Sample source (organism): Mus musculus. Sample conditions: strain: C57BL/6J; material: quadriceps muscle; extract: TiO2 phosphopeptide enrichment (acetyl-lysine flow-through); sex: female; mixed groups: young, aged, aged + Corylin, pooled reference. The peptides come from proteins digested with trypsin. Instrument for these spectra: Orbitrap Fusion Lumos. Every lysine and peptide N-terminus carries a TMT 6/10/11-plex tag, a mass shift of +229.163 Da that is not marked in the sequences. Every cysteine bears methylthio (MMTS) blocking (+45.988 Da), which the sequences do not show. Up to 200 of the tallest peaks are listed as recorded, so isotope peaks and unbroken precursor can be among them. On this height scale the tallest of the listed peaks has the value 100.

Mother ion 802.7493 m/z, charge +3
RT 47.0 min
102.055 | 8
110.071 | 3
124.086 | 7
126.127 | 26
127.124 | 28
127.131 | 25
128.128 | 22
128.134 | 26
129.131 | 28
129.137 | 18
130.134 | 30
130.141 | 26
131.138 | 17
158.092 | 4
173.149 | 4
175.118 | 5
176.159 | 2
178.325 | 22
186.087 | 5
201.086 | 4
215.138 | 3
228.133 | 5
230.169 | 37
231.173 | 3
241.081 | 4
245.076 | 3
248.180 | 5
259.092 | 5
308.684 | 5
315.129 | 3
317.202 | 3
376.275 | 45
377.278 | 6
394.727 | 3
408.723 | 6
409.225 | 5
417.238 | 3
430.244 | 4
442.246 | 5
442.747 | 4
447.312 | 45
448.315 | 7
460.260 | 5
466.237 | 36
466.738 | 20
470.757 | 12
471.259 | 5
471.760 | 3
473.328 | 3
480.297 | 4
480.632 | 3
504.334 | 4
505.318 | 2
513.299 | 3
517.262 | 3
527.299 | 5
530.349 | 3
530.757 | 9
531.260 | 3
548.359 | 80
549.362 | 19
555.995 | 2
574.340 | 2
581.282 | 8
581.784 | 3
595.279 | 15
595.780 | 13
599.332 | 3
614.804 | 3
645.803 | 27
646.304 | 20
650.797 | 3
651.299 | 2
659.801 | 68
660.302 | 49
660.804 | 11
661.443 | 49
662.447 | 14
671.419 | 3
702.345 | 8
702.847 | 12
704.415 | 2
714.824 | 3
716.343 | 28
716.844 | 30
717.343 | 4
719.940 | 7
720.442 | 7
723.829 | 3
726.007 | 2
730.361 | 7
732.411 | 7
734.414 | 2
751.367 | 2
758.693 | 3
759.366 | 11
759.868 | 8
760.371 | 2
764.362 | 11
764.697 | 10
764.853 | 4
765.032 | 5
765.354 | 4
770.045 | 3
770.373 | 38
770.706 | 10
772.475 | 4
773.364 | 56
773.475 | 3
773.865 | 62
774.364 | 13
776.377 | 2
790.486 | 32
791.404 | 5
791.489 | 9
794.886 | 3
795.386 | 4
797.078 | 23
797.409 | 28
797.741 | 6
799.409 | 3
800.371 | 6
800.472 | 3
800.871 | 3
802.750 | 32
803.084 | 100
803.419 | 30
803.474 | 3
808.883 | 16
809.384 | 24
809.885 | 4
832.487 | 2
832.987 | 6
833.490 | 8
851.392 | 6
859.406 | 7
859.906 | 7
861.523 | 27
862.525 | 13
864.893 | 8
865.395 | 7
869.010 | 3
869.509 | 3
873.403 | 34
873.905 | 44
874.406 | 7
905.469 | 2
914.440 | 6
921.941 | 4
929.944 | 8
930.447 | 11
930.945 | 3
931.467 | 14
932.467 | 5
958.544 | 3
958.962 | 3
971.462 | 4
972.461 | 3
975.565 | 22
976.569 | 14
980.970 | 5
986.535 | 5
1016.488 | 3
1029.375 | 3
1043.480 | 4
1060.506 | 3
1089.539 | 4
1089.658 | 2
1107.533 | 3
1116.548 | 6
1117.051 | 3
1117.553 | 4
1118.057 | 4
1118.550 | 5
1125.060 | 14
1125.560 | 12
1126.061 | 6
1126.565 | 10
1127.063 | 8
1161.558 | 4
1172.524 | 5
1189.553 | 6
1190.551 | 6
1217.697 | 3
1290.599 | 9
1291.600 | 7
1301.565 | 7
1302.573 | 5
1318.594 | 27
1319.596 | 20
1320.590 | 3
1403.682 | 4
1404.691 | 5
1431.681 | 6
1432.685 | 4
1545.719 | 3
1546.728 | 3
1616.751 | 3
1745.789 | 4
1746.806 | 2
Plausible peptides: {"TERAEDEEEINAELTAK": "99%"}
Theoretical neutral mass: 2405.2328 Da
Error: -2.8 ppm
Intensity explained: 72%
Bond coverage: 14 of 16
Observed mass: 2405.226 Da
Peptide ends: one end was not made by the enzyme
Order not fixed by the main ion series: T1-E2, A4-E5
Explained peaks:
  102.06 imm E
  126.13 reporter
  127.12 reporter
  127.13 reporter
  128.13 reporter
  128.13 reporter
  129.13 reporter
  129.14 reporter
  130.13 reporter
  130.14 reporter
  131.14 reporter
  158.09 int NA-CO
  186.09 int NA
  201.09 int AE
  215.14 int LT
  228.13 int IN
  230.17 intact tag
  231.17 intact tag M+1
  241.08 int EE-H2O
  245.08 int ED
  259.09 int EE
  308.68 b3^2
  315.13 int NAE
  376.28 y1
  377.28 y1 M+1
  408.72 b5^2
  409.23 b5^2 M+1
  442.25 b2-H2O
  447.31 y2
  448.32 y2 M+1
  460.26 b2
  466.24 b6^2
  466.74 b6^2 M+1
  530.35 y3-H2O
  530.76 b7^2
  531.26 b7^2 M+1
  548.36 y3
  549.36 y3 M+1
  595.28 b8^2
  595.78 b8^2 M+1
  599.33 b3-NH3
  650.80 b9-H2O^2
  651.30 b9-H2O^2 M+1
  659.80 b9^2
  660.30 b9^2 M+1
  660.80 b9^2 M+2
  661.44 y4
  662.45 y4 M+1
  716.34 b10^2
  716.84 b10^2 M+1
  717.34 b10^2 M+2
  764.36 b11-H2O^2
  764.85 b11-NH3^2
  765.35 b11-NH3^2 M+1
  772.48 y5-H2O
  773.36 b11^2
  773.48 y5-H2O M+1
  773.87 b11^2 M+1
  774.36 b11^2 M+2
  790.49 y5
  791.49 y5 M+1
  797.08 precursor-NH3^3
  797.41 precursor-NH3^3 M+1
  797.74 precursor-NH3^3 M+2
  799.41 b5-NH3
  800.37 b12-NH3^2
  800.87 b12-NH3^2 M+1
  802.75 precursor^3
  808.88 b12^2
  809.38 b12^2 M+1
  809.89 b12^2 M+2
  861.52 y6
  862.53 y6 M+1
  864.89 b13-NH3^2
  865.40 b13-NH3^2 M+1
  873.40 b13^2
  873.91 b13^2 M+1
  874.41 b13^2 M+2
  914.44 b6-NH3
  929.94 b14^2
  930.45 b14^2 M+1
  930.95 b14^2 M+2
  931.47 b6
  932.47 b6 M+1
  958.54 y7-NH3
  971.46 b15-H2O^2
  975.57 y7
  976.57 y7 M+1
  1043.48 b7-NH3
  1060.51 b7
  1161.56 a8
  1172.52 b8-NH3
  1189.55 b8
  1190.55 b8 M+1
  1217.70 y9
  1290.60 a9
  1291.60 a9 M+1
  1301.57 b9-NH3
  1302.57 b9-NH3 M+1
  1318.59 b9
  1319.60 b9 M+1
  1320.59 b9 M+2
  1403.68 a10
  1404.69 a10 M+1
  1431.68 b10
  1432.69 b10 M+1
  1545.72 b11
  1546.73 b11 M+1
  1616.75 b12
  1745.79 b13
  1746.81 b13 M+1